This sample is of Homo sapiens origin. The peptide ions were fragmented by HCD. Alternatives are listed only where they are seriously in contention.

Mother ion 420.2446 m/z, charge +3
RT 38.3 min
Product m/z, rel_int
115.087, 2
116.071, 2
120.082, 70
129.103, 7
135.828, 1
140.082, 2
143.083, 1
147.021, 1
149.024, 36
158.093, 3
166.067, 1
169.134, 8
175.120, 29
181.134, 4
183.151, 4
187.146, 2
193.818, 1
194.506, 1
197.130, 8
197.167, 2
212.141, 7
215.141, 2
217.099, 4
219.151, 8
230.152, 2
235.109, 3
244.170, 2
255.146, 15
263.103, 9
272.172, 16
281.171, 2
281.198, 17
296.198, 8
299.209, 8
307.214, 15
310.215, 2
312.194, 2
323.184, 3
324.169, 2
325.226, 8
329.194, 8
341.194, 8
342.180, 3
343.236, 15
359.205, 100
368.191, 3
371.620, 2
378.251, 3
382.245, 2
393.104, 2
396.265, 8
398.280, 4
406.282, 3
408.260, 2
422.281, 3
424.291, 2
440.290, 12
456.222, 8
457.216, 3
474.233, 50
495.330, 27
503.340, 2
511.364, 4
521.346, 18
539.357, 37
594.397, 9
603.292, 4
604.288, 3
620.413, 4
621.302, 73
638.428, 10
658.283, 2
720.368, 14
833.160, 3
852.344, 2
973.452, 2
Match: KTLPVVFDSPR (very high)
Molecular formula: C58H95N15O16; Calculated monoisotopic mass: 1257.7081 Da; Precursor mass error: +3.1 ppm; Share of listed intensity explained: 72%; Observed mass: 1257.712 Da
Assignments: 175.120 [y1 +R], 272.172 [y2 +P], 359.205 [y3 +S], 474.233 [y4 +D], 621.302 [y5 +F], 720.368 [y6 +V], 230.152 [b2 +KT], 343.236 [b3 +L], 440.290 [b4 +P], 539.357 [b5 +V], 638.428 [b6 +V], 158.093 [y1-NH3], 255.146 [y2-NH3], 341.194 [y3-H2O], 342.180 [y3-NH3], 456.222 [y4-H2O], 603.292 [y5-H2O], 212.141 [b2-H2O], 325.226 [b3-H2O], 422.281 [b4-H2O], 521.346 [b5-H2O], 620.413 [b6-H2O], 511.364 [a5], 169.134 [internal PV-CO], 187.146 [internal TL-CO], 197.130 [internal PV], 215.141 [internal TL], 235.109 [internal FD-CO], 263.103 [internal FD], 296.198 [internal PVV], 310.215 [internal LPV], 312.194 [internal TLP], 120.082 [immonium F]